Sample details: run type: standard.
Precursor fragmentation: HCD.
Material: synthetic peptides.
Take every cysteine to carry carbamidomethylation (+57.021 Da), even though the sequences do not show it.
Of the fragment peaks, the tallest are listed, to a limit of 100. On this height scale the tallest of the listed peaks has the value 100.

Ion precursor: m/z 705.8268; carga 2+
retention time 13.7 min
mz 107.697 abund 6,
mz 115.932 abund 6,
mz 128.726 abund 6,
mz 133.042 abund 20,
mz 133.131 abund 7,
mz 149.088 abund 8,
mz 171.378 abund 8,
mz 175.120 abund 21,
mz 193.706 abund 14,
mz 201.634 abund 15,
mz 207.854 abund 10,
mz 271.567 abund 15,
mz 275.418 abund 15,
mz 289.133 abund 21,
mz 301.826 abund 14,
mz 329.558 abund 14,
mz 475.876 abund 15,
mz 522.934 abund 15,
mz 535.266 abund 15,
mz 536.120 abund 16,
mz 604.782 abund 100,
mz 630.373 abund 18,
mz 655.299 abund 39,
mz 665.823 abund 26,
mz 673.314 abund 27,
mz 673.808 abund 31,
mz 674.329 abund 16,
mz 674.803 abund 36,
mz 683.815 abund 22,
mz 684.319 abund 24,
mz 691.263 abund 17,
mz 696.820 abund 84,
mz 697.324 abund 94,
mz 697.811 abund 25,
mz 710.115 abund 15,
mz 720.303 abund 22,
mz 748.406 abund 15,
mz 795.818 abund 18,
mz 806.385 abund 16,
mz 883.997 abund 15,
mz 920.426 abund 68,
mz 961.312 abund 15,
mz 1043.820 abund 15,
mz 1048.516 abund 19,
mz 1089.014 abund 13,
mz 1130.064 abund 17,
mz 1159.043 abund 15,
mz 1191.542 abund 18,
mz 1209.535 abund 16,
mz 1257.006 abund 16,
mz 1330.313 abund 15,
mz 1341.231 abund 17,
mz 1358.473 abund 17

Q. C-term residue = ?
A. R, arginine.

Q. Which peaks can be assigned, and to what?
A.
| m/z | ion |
|---|---|
| 175.120 | y_1 |
| 535.266 | y_4 |
| 806.385 | y_7 |
| 920.426 | y_8 |
| 1048.516 | y_9 |
| 604.782 | y_10++ |
| 655.299 | y_11++ |
| 720.303 | b_6 |
| 674.329 | y_6-NH3 |
| 696.820 | p-H2O++ |
| 289.133 | internal CK |
| 133.042 | imm C(cam) |
| 697.324 | p-H2O++ isotope |

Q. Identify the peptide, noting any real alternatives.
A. TTCKNDGVCTVR (prob. 99%)

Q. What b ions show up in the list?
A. b6.

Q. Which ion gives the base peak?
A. The signal at m/z 604.782 corresponds to y_10++, namely the last 10 residues (CKNDGVCTVR), charge 2+.

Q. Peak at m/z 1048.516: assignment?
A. The signal at m/z 1048.516 is annotated y_9: the last 9 residues (KNDGVCTVR), charge 1+.